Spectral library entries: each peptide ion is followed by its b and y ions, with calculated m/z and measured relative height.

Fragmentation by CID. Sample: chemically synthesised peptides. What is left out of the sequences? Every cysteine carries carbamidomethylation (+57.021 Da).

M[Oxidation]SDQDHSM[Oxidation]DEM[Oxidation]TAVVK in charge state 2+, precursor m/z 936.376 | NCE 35
    593.187 33 "b5"
    640.286 17 "y11²⁺"
    730.246 50 "b6"
    761.829 33 "y13²⁺"
    764.255 33 "b13²⁺"
    793.412 67 "y7"
    813.789 50 "b14²⁺"
    817.278 17 "b7"
    819.343 33 "y14²⁺"
    863.324 100 "b15²⁺"
    1079.340 67 "b9"
    1142.507 50 "y10"
    1279.566 50 "y11"
    1626.572 33 "b14"

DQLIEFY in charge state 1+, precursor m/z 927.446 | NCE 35
    329.150 3 "y2"
    357.177 18 "b3"
    458.192 2 "y3"
    470.261 22 "b4"
    571.276 9 "y4"
    599.304 33 "b5"
    684.360 6 "y5"
    746.372 100 "b6"

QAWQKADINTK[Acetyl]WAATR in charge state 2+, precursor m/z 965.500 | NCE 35
    347.204 7 "y3"
    386.182 6 "b3"
    418.241 12 "y4"
    514.241 5 "b4"
    604.320 26 "y5"
    642.336 3 "b5"
    708.883 18 "y12²⁺"
    713.373 5 "b6"
    772.913 8 "y13²⁺"
    774.426 13 "y6"
    828.400 9 "b7"
    865.952 47 "y14²⁺"
    875.473 18 "y7"
    878.444 1 "b15²⁺"
    901.471 9 "y15²⁺"
    941.484 10 "b8"
    989.516 53 "y8"
    1055.527 2 "b9"
    1102.600 63 "y9"
    1156.575 1 "b10"
    1217.627 70 "y10"
    1288.664 100 "y11"
    1326.680 5 "b11"
    1416.759 34 "y12"
    1512.759 3 "b12"
    1544.818 8 "y13"
    1583.797 3 "b13"
    1654.834 1 "b14"
    1730.897 3 "y14"
    1755.881 2 "b15"

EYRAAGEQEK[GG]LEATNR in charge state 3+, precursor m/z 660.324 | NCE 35
    289.162 6 "y2"
    352.190 1 "y6²⁺"
    390.210 23 "y3"
    449.214 8 "b3"
    453.209 2 "b8²⁺"
    461.247 57 "y4"
    473.259 24 "y7²⁺"
    517.731 3 "b9²⁺"
    520.251 7 "b4"
    537.781 4 "y8²⁺"
    590.289 100 "y5"
    591.289 44 "b5"
    601.810 8 "y9²⁺"
    638.799 21 "b10²⁺"
    648.310 25 "b6"
    666.331 1 "y10²⁺"
    694.842 16 "y11²⁺"
    703.373 79 "y6"
    730.360 3 "y12²⁺"
    759.863 25 "b12²⁺"
    765.879 3 "y13²⁺"
    777.353 30 "b7"
    795.381 7 "b13²⁺"
    843.930 5 "y14²⁺"
    845.905 7 "b14²⁺"
    902.927 5 "b15²⁺"
    905.411 22 "b8"
    945.511 12 "y7"
    1034.454 23 "b9"
    1074.554 5 "y8"

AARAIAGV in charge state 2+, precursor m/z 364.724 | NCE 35
    118.086 18 "y1"
    143.081 2 "b2"
    175.108 50 "y2"
    185.614 3 "b4²⁺"
    246.145 38 "y3"
    277.674 1 "b6²⁺"
    299.183 7 "b3"
    306.185 9 "b7²⁺"
    370.220 2 "b4"
    430.266 3 "y5"
    483.304 71 "b5"
    554.341 100 "b6"
    586.367 9 "y6"
    611.362 57 "b7"

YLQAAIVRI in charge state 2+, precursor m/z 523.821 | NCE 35
    250.681 5 "y4²⁺"
    277.155 36 "b2"
    288.203 36 "y2"
    385.748 44 "y7²⁺"
    387.271 63 "y3"
    405.213 41 "b3"
    442.290 5 "y8²⁺"
    458.274 100 "b8²⁺"
    476.250 30 "b4"
    500.355 64 "y4"
    547.287 26 "b5"
    571.393 63 "y5"
    642.430 91 "y6"
    660.372 27 "b6"
    759.440 16 "b7"
    770.488 85 "y7"
    883.572 2 "y8"
    915.541 9 "b8"

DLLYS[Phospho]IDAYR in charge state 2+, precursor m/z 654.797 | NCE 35
    229.118 24 "b2"
    319.169 48 "y5²⁺"
    338.182 12 "y2"
    342.202 33 "b3"
    409.219 23 "y3"
    484.200 8 "y7²⁺"
    505.266 26 "b4"
    524.246 47 "y4"
    540.742 97 "y8²⁺"
    597.284 58 "y9²⁺"
    637.330 100 "y5"
    672.264 7 "b5"
    785.348 5 "b6"
    804.329 41 "y6"
    900.375 10 "b7"
    967.392 66 "y7"
    971.412 5 "b8"
    1080.476 17 "y8"
    1134.475 5 "b9"

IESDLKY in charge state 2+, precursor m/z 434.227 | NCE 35
    182.081 14 "y1"
    243.134 38 "b2"
    269.647 1 "y4²⁺"
    310.176 3 "y2"
    330.166 2 "b3"
    343.690 3 "b6²⁺"
    423.260 15 "y3"
    445.193 7 "b4"
    538.287 4 "y4"
    558.277 8 "b5"
    625.319 100 "y5"
    686.372 13 "b6"
    754.362 14 "y6"